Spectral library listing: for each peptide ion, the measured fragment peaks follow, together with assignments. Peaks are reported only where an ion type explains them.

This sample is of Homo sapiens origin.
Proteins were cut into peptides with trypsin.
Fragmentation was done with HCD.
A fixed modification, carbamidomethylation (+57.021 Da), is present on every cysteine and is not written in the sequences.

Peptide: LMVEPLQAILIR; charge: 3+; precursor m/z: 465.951
101.072 26 imm Q
102.056 5 imm E
104.054 12 imm M
157.134 13 int AI-CO
158.093 8 y1-NH3
175.119 50 y1
183.150 37 int PL-CO
185.129 13 int AI
199.181 19 int IL-CO
201.124 7 int VE-CO
203.122 9 int MV-CO
211.145 40 int PL
217.138 37 a2
227.176 11 int IL
229.119 13 int VE
231.117 6 int MV
242.150 5 int LQ
245.132 38 b2
271.177 10 y2-NH3
288.204 21 y2
298.213 9 int AIL
326.172 22 int VEP
339.204 18 int PLQ
344.201 17 b3
360.160 5 int MVE
384.261 8 y3-NH3
401.288 63 y3
410.242 6 int PLQA
445.250 5 a4
462.307 7 y8(2+)
473.244 24 b4
514.372 47 y4
570.297 17 b5
585.409 100 y5
683.381 7 b6
696.442 25 y6-NH3
713.468 52 y6
826.554 7 y7
923.605 15 y8
How sure: confident, 99%